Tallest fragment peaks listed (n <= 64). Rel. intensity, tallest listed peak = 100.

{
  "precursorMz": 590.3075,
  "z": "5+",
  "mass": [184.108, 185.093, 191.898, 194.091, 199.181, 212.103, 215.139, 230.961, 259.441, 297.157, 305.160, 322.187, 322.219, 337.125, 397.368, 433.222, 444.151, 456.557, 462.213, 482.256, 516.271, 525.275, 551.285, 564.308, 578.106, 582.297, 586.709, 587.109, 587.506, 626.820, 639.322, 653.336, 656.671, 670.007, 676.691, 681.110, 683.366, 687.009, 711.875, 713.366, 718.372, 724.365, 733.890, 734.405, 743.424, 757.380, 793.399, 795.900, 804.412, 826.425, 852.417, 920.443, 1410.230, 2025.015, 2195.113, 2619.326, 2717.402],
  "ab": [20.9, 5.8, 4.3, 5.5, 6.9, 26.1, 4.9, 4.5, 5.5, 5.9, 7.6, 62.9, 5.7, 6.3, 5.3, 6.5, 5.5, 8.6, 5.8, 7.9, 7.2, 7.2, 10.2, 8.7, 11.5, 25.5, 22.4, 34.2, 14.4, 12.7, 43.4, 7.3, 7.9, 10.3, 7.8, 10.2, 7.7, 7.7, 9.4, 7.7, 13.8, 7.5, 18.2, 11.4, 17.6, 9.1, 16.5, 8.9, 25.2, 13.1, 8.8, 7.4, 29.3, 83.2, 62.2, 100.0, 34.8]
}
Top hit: no reliable match
Measured neutral mass: 2946.501 Da

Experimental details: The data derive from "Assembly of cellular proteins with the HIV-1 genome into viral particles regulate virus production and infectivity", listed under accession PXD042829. The origin of the sample is Homo sapiens. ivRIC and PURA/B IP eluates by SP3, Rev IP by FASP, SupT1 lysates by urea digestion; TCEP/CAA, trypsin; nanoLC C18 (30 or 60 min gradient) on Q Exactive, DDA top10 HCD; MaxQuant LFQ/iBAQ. Conditions of this sample: strain: Jurkat Flp-In T-REx; material: GFP-trap immunoprecipitate from cell lysate. Protease used: trypsin. Run on Q Exactive. Fragment m/z values are singly charged equivalents where a charge could be assigned, and as recorded otherwise.